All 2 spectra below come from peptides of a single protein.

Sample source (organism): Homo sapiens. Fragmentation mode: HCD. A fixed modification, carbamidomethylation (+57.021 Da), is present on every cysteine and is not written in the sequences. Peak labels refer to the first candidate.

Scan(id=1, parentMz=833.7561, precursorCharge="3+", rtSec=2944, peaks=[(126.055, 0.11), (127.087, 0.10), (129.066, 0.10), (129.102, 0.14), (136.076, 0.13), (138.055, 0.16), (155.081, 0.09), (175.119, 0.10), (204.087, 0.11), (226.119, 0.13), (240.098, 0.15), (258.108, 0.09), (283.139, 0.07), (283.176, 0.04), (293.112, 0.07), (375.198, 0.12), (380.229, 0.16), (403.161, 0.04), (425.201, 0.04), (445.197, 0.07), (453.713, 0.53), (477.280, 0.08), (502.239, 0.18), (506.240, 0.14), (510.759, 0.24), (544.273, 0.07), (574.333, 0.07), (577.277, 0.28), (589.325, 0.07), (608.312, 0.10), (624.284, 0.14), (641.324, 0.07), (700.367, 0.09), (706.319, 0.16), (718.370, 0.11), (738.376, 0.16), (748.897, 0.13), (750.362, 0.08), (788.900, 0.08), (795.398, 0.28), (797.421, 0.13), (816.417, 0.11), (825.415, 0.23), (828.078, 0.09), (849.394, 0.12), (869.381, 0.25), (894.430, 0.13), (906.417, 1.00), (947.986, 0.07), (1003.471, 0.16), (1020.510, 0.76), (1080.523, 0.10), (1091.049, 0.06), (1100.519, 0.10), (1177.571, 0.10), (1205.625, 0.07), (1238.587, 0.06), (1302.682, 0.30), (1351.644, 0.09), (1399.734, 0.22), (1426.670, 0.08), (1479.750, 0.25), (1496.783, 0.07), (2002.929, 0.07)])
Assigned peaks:
- 544.273: y5+
- 641.324: y6+ +P
- 738.376: y7+ +P
- 795.398: y8+ +G
- 1020.510: y10+ +PQ
- 510.759: y10++
- 1205.625: y12+ +GK
- 1302.682: y13+ +P
- 1399.734: y14+ +P
- 700.367: y14++
- 1496.783: y15+ +P
- 748.897: y15++
- 797.421: y16++ +P
- 240.098: b2+ +(-17.03)-QQ
- 624.284: b6+
- 849.394: b8+ +PQ
- 425.201: b8++
- 906.417: b9+ +G
- 453.713: b9++
- 1003.471: b10+ +P
- 502.239: b10++
- 1100.519: b11+ +P
- 1351.644: b14+ +PPG
- 1479.750: b15+ +K
- 788.900: b16++ +P
- 1091.049: b22++
- 129.102: y1-H2O+
- 445.197: b9-NH3++
- 828.078: parent-NH3+++
- 127.087: internal-GP-CO
- 155.081: internal-GP
- 226.119: internal-PQ
- 283.139: internal-PQG
- 283.176: internal-PGK
- 380.229: internal-PPGK
- 477.280: internal-PPPGK
- 574.333: internal-PPPPGK
Peptide candidates: {"(-17.03)-QQGGNRPQGPPPPGKPQGPPPQGDK": "99%"}

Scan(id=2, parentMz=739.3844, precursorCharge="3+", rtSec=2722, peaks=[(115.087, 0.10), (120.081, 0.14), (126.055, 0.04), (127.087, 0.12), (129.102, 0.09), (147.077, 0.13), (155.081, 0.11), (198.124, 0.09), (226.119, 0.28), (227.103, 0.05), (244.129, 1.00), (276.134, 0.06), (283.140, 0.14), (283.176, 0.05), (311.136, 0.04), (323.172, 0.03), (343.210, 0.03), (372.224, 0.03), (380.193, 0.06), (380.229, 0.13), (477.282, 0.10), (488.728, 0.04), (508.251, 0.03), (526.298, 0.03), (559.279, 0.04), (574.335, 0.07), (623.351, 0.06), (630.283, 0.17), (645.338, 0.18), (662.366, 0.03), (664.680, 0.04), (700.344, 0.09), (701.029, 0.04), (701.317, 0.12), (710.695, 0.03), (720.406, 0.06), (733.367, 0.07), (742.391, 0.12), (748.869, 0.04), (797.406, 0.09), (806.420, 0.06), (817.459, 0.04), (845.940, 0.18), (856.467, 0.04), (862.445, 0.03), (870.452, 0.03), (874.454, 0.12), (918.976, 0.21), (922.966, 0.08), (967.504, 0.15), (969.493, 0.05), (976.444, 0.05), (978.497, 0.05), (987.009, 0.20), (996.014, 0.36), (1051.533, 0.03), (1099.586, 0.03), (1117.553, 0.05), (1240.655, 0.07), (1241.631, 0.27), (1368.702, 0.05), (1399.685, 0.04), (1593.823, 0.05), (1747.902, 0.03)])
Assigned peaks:
- 147.077: y1+ +Q
- 244.129: y2+ +P
- 372.224: y3+ +K
- 526.298: y5+ +PG
- 623.351: y6+ +P
- 720.406: y7+ +P
- 817.459: y8+ +P
- 1099.586: y11+ +PQG
- 742.391: y15++
- 806.420: y16++ +Q
- 870.452: y17++ +Q
- 918.976: y18++ +P
- 967.504: y19++ +P
- 645.338: y19+++
- 996.014: y20++ +G
- 226.119: b2+ +PQ
- 283.140: b3+ +G
- 380.193: b4+ +P
- 733.367: b7+ +PQQ
- 1117.553: b11+
- 559.279: b11++
- 1399.685: b14+ +PQG
- 700.344: b14++
- 748.869: b15++ +P
- 797.406: b16++ +P
- 922.966: b19++ +PPG
- 987.009: b20++ +K
- 227.103: y2-NH3+
- 1051.533: y21-NH3++
- 978.497: b20-NH3++
- 198.124: a2+
- 127.087: internal-GP-CO
- 155.081: internal-GP
- 283.176: internal-PGK
- 323.172: internal-PPQ
- 380.229: internal-PPGK
- 477.282: internal-PPPGK
- 508.251: internal-PPQQG
- 574.335: internal-PPPPGK
Peptide candidates: {"PQGPPQQGGNRPQGPPPPGKPQ": "99%"}

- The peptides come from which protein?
  Basic salivary proline-rich protein 1 (PRB1, P04280).

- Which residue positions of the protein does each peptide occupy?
  PQGPPQQGGNRPQGPPPPGKPQ (240-261), QQGGNRPQGPPPPGKPQGPPPQGDK (245-269).

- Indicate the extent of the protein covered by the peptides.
  30 of 392 residues; coverage 8%.